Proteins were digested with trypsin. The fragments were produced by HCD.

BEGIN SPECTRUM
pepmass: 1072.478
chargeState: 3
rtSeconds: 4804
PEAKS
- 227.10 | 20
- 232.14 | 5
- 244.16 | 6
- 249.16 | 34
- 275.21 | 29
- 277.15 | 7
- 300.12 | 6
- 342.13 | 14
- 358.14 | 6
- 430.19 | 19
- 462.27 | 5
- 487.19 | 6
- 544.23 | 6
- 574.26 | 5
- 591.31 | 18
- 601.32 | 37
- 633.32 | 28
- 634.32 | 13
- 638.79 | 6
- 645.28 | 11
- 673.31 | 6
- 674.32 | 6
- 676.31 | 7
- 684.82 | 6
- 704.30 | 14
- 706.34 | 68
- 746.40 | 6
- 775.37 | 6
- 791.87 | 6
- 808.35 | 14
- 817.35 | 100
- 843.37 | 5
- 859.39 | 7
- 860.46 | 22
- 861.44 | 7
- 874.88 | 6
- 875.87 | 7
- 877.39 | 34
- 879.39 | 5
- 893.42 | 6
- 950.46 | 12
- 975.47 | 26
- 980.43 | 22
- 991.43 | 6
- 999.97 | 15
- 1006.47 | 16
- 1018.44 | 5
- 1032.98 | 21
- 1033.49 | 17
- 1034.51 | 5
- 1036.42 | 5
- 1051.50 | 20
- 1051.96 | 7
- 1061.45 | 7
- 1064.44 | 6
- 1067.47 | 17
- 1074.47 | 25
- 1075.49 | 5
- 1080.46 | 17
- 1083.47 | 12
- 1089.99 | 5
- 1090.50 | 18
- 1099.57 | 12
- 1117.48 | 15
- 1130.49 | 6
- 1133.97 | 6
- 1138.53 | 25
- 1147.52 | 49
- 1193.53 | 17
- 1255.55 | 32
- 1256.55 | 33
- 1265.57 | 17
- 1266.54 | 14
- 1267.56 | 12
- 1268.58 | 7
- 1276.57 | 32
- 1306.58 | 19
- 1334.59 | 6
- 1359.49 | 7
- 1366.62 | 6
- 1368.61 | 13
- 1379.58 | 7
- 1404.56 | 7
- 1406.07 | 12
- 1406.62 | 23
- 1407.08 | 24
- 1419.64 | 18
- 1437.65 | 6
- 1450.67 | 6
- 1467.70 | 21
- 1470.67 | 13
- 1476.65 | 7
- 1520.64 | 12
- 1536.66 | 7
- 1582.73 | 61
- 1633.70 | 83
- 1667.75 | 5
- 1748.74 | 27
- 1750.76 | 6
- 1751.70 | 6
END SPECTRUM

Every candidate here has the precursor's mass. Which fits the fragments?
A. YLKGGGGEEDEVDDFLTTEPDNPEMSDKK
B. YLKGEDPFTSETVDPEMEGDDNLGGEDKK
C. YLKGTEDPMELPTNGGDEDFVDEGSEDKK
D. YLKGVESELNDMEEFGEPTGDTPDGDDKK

Candidate B, YLKGEDPFTSETVDPEMEGDDNLGGEDKK. How many b and y ions does each candidate match? 8 for A, 31 for B, 6 for C and 4 for D.

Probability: 0.99
Assigned peaks: 275.21 (y2), 633.32 (y6), 746.40 (y7), 860.46 (y8), 975.47 (y9), 1090.50 (y10), 1147.52 (y11), 574.26 (y11++), 1276.57 (y12), 638.79 (y12++), 704.30 (y13++), 1536.66 (y14), 1633.70 (y15), 817.35 (y15++), 1748.74 (y16), 874.88 (y16++), 1255.55 (y23++), 1406.07 (y26++), 980.43 (y27+++), 277.15 (b2), 462.27 (b4), 591.31 (b5), 706.34 (b6), 950.46 (b8), 1051.50 (b9), 1138.53 (b10), 1267.56 (b11), 1368.61 (b12), 684.82 (b12++), 1467.70 (b13), 1582.73 (b14), 791.87 (b14++), 1130.49 (y11-NH3), 808.35 (y15-H2O++), 1074.47 (y20-NH3++), 1033.49 (b9-H2O), 676.31 (b12-NH3++), 1450.67 (b13-NH3), 249.16 (a2), 227.10 (int. PE), 342.13 (int. EDP), 358.14 (int. PEM), 430.19 (int. KGED), 487.19 (int. PEME)